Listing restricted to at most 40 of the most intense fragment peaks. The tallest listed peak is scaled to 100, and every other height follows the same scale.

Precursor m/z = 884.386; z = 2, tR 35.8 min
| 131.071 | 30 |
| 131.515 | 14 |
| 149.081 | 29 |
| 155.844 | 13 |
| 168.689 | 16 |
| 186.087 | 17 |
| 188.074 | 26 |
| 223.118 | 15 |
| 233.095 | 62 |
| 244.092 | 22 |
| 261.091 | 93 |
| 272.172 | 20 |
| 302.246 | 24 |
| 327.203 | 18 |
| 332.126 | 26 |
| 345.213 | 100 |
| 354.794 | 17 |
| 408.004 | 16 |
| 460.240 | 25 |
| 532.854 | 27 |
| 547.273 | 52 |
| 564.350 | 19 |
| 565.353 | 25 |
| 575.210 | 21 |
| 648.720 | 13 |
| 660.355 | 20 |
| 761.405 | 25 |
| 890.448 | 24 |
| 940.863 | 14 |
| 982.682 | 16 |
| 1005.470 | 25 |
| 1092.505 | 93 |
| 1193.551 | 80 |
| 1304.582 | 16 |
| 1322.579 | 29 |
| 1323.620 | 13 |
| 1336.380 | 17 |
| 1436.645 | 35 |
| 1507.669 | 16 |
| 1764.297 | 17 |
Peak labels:
- y3 +PTK, 345.213
- y4 +D, 460.240
- y5 +S, 547.273
- y6 +I, 660.355
- y7 +T, 761.405
- y8 +E, 890.448
- y9 +D, 1005.470
- y10 +S, 1092.505
- y11 +T, 1193.551
- y12 +E, 1322.579
- y13 +N, 1436.645
- y14 +A, 1507.669
- b2 +ME, 261.091
- b3 +A, 332.126
- b5 +NE, 575.210
- y3-H2O, 327.203
- y12-H2O, 1304.582
- a2, 233.095
- AN internal, 186.087
- NE internal, 244.092
Proposed sequence: MEANETSDETISDPTK (prob. 0.99)
Mods: none | Protein: Zinc finger CCCH domain-containing protein 11A (Zc3h11a, Q6NZF1) | Protein's organism: Mus musculus | Observed mass: 1766.757 Da

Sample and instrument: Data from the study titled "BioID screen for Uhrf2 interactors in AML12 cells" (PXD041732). Sampled organism(s): Mus musculus. Cells lysed in BioID buffer; biotinylated proteins captured on streptavidin Dynabeads, washed, on-bead trypsin digestion overnight; peptides in 3% acetonitrile/0.1% formic acid analysed by LC-MS/MS on a Q Exactive HF. Sample conditions: strain: AML12; material: hepatocyte cell line cells; genotype: doxycycline-inducible Uhrf2-BioID; treatment: doxycycline + MG-132; dose: doxycycline 10 ug/ml, MG-132 5 uM; medium: DMEM, 10% FBS, 1% penicillin/streptomycin, 50 uM biotin; extract: streptavidin pull-down of biotinylated proteins. Protease: trypsin. Instrument: Q Exactive HF.